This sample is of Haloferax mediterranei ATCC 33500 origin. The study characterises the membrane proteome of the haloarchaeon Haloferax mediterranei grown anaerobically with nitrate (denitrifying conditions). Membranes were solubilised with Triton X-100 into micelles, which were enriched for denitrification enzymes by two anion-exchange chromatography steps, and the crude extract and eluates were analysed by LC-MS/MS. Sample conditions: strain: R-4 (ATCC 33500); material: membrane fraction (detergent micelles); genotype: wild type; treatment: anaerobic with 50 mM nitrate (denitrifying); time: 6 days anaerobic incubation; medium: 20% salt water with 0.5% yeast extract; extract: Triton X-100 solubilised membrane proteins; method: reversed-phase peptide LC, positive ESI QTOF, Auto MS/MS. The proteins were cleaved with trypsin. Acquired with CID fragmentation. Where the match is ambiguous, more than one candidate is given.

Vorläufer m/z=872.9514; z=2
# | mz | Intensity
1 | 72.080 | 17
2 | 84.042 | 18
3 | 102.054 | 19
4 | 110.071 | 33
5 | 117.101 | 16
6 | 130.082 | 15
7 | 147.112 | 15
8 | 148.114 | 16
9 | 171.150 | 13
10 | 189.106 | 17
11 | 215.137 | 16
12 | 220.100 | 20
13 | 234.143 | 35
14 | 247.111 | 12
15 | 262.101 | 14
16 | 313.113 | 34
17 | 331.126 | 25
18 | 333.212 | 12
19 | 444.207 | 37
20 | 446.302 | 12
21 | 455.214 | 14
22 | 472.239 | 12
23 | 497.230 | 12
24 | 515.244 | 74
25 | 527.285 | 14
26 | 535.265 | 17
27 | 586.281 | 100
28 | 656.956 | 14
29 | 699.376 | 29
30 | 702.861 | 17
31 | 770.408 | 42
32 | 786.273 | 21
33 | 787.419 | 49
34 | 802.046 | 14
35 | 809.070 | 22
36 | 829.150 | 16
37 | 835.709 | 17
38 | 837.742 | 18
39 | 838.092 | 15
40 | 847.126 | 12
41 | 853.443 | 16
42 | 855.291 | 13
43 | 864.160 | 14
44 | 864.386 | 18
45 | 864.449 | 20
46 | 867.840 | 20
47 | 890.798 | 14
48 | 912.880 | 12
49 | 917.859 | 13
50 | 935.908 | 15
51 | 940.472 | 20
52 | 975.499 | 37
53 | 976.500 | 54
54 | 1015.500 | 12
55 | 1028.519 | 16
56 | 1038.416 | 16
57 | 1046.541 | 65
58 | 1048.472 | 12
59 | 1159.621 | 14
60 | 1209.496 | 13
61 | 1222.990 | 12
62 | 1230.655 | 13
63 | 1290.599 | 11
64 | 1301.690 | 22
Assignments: 147.112 is y1, 234.143 is y2, 333.212 is y3, 446.302 is y4, 787.419 is y7, 975.499 is y9, 1046.541 is y10, 1159.621 is y11, 1230.655 is y12, 1301.690 is y13, 331.126 is b3, 444.207 is b4, 515.244 is b5, 586.281 is b6, 699.376 is b7, 770.408 is b8, 1028.519 is y10-H2O, 313.113 is b3-H2O, 497.230 is b5-H2O, 853.443 is b9-H2O, 940.472 is b10-H2O, 864.449 is precursor-NH3^2, 455.214 is int PDEL, 72.080 is Imm-V, 102.054 is Imm-E
Proposed sequence: [Carbamyl]-ASEIAALATSPDELVSK
Conf.: 0.85
Modifications: carbamylation on the N-terminus
Molecular formula: C74H125N19O29
Calculated monoisotopic mass: 1743.8891 Da
Mass error: -0.5 ppm
Intensity explained: 54%
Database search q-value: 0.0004
Organism: Haloferax mediterranei
Neutral mass: 1743.888 Da